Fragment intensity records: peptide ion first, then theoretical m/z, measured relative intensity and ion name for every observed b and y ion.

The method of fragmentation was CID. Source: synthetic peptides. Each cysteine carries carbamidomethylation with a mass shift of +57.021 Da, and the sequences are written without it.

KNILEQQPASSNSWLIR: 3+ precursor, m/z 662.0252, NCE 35
243.1452	30	b_2
288.2030	100	y_2
356.2292	50	b_3
363.7109	50	b_6 2+
401.2871	110	y_3
427.7402	200	b_7 2+
438.2403	20	y_7 2+
469.3133	130	b_4
476.2665	110	b_8 2+
481.7563	70	y_8 2+
511.7851	350	b_9 2+
555.3011	230	b_10 2+
565.8013	999	y_10 2+
587.3664	170	y_4
598.3559	240	b_5
629.8306	120	y_11 2+
655.8386	10	b_12 2+
674.3984	180	y_5
693.8599	30	y_12 2+
699.3546	170	b_13 2+
726.4145	200	b_6
758.3812	80	y_13 2+
788.4413	170	y_6
792.3943	110	b_14 2+
814.9232	50	y_14 2+
848.9363	240	b_15 2+
854.4730	699	b_7
871.4652	20	y_15 2+
875.4734	220	y_7
905.4783	390	b_16 2+
928.4867	10	y_16 2+
962.5054	470	y_8
1022.5629	80	b_9
1033.5425	40	y_9
1109.5950	30	b_10
1130.5953	240	y_10

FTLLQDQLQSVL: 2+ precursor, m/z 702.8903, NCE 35
231.1703	176	y_2
318.2024	118	y_3
446.2609	118	y_4
475.2915	118	b_4
559.3450	999	y_5
603.3501	470	b_5
687.4036	353	y_6
718.3770	118	b_6
802.4305	294	y_7
846.4356	353	b_7
930.4891	235	y_8
959.5197	353	b_8
1043.5731	118	y_9
1087.5782	412	b_9
1156.6572	529	y_10
1174.6102	294	b_10
1273.6787	59	b_11

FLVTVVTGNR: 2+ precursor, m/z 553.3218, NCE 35
261.1598	327	b_2
289.1619	73	y_2
346.1833	454	y_3
360.2282	182	b_3
373.7114	54	y_7 2+
423.2456	73	y_8 2+
447.2310	418	y_4
461.2758	164	b_4
479.7876	36	y_9 2+
546.2994	999	y_5
560.3442	73	b_5
645.3679	309	y_6
659.4127	182	b_6
746.4155	563	y_7
760.4603	200	b_7
817.4818	73	b_8
845.4839	545	y_8
931.5247	18	b_9
958.5680	36	y_9

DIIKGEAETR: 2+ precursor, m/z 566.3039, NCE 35
175.1190	30	y_1
229.1183	200	b_2
276.1666	400	y_2
342.2024	90	b_3
395.7063	230	y_7 2+
405.2092	40	y_3
428.7242	30	b_8 2+
452.2484	310	y_8 2+
470.2973	30	b_4
476.2463	130	y_4
479.2480	20	b_9 2+
508.7904	230	y_9 2+
527.3188	40	b_5
605.2889	50	y_5
656.3614	70	b_6
662.3104	999	y_6
727.3985	20	b_7
790.4053	430	y_7
856.4411	230	b_8
903.4894	130	y_8
957.4888	20	b_9

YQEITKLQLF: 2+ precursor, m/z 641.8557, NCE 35
279.1703	320	y_2
292.1292	390	b_2
375.2314	40	y_6 2+
407.2289	70	y_3
421.1718	300	b_3
438.7449	10	b_7 2+
496.2948	30	y_8 2+
502.7742	210	b_8 2+
520.3130	80	y_4
534.2559	330	b_4
559.3162	999	b_9 2+
560.3240	70	y_9 2+
635.3035	30	b_5
648.4079	120	y_5
749.4556	440	y_6
763.3985	100	b_6
862.5397	280	y_7
876.4825	170	b_7
991.5823	709	y_8
1004.5411	529	b_8
1117.6252	90	b_9

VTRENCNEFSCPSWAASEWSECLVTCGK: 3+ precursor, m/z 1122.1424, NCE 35
364.1649	80	y_3
465.2126	480	y_4
483.7228	30	y_8 2+
486.2671	20	b_4
502.2167	20	b_8 2+
527.2388	20	y_9 2+
564.2810	180	y_5
600.3100	60	b_5
619.2670	20	b_10 2+
620.2784	40	y_10 2+
677.3651	160	y_6
684.7997	40	y_11 2+
699.2823	60	b_11 2+
728.3158	40	y_12 2+
747.8087	20	b_12 2+
760.3406	30	b_6
763.8344	50	y_13 2+
791.3246	60	b_13 2+
799.3529	60	y_14 2+
837.3958	380	y_7
874.3836	130	b_7
884.3643	160	b_14 2+
892.3925	130	y_15 2+
919.8829	70	b_15 2+
955.4014	240	b_16 2+
966.4383	350	y_8
984.4349	999	y_17 2+
998.9174	180	b_17 2+
1003.4261	280	b_8
1053.4703	689	y_9
1063.4387	360	b_18 2+
1064.4503	619	y_18 2+
1107.9663	120	y_19 2+
1150.4946	220	b_9
1156.4784	260	b_19 2+
1181.5005	190	y_20 2+
1199.9944	190	b_20 2+
1237.5266	240	b_10
1239.5497	729	y_10
1246.0217	150	y_21 2+
1264.5157	230	b_21 2+
1303.0432	30	y_22 2+
1344.5310	90	b_22 2+
1368.5923	260	y_11
1397.5573	629	b_11
1401.0731	210	b_23 2+
1440.0801	80	y_24 2+
1450.6073	859	b_24 2+
1455.6243	480	y_12
1494.6100	30	b_12
1501.1311	260	b_25 2+
1504.6013	90	y_25 2+
1526.6614	380	y_13
1581.1465	220	b_26 2+
1581.6421	100	b_13
1582.6519	110	y_26 2+
1597.6985	300	y_14
1609.6572	50	b_27 2+
1767.7213	60	b_14
1783.7778	30	y_15
1838.7584	60	b_15
1870.8098	40	y_16
1909.7957	30	b_16
1967.8627	50	y_17
1996.8276	10	b_17

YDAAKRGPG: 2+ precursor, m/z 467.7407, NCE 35
173.0921	50	y_2
230.1135	70	y_3
257.6584	40	y_5 2+
279.0975	180	b_2
293.1770	50	y_6 2+
328.6956	999	y_7 2+
350.1347	130	b_3
353.1876	10	b_6 2+
381.6983	20	b_7 2+
386.2146	500	y_4
421.1718	110	b_4
430.2247	190	b_8 2+
514.3096	240	y_5
585.3467	160	y_6
656.3839	160	y_7
762.3893	20	b_7
771.4108	20	y_8

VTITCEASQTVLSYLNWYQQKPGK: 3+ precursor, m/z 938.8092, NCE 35
301.1870	40	y_3
415.2551	60	b_4
557.3406	60	y_5
575.2858	60	b_5
631.3380	20	y_10 2+
685.3992	20	y_6
704.3284	20	b_6
712.8697	20	y_11 2+
756.3857	100	y_12 2+
775.3655	40	b_7
812.9277	100	y_13 2+
848.4625	60	y_7
862.3975	100	b_8
912.9858	120	y_15 2+
977.0151	120	y_16 2+
990.4561	40	b_9
1020.5311	859	y_17 2+
1056.0497	919	y_18 2+
1120.5709	999	y_19 2+
1148.5847	40	y_9
1251.1101	739	y_21 2+
1358.1760	60	y_23 2+

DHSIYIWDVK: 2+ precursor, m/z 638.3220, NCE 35
246.1812	290	y_2
253.0931	490	b_2
340.1252	130	b_3
361.2082	60	y_3
453.2092	80	b_4
547.2875	170	y_4
580.8086	230	y_9 2+
616.2725	120	b_5
660.3715	130	y_5
729.3566	160	b_6
823.4349	559	y_6
915.4359	90	b_7
936.5189	420	y_7
1023.5510	999	y_8
1030.4629	430	b_8
1129.5312	100	b_9

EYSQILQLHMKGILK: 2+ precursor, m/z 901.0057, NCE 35
260.1969	74	y_2
373.2809	185	y_3
413.7520	37	y_7 2+
430.3024	370	y_4
508.2038	111	b_4
556.7904	37	b_9 2+
558.3973	222	y_5
590.8654	37	y_10 2+
621.2878	185	b_5
622.3106	74	b_10 2+
647.4074	74	y_11 2+
686.3581	74	b_11 2+
689.4379	407	y_6
711.4367	111	y_12 2+
714.8688	185	b_12 2+
734.3719	185	b_6
754.9527	481	y_13 2+
771.4109	370	b_13 2+
826.4968	925	y_7
827.9529	666	b_14 2+
836.4844	999	y_14 2+
862.4305	148	b_7
939.5808	555	y_8
975.5146	111	b_8
1067.6394	592	y_9
1112.5735	222	b_9
1180.7235	888	y_10
1243.6140	222	b_10
1293.8075	259	y_11
1371.7090	222	b_11
1428.7303	74	b_12
1508.8981	37	y_13
1541.8145	370	b_13
1654.8986	74	b_14

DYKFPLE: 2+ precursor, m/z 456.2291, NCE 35
148.0604	200	y_1
261.1445	30	y_2
279.0975	270	b_2
326.1605	60	b_5 2+
358.1973	110	y_3
382.7025	90	b_6 2+
398.7156	30	y_6 2+
407.1925	50	b_3
505.2657	150	y_4
554.2609	100	b_4
633.3607	999	y_5
651.3137	60	b_5
764.3978	649	b_6

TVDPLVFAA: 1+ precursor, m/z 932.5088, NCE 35
526.2871	80	b_5
617.3657	300	y_6
625.3555	759	b_6
732.3926	160	y_7
772.4240	749	b_7
831.4611	20	y_8
843.4611	999	b_8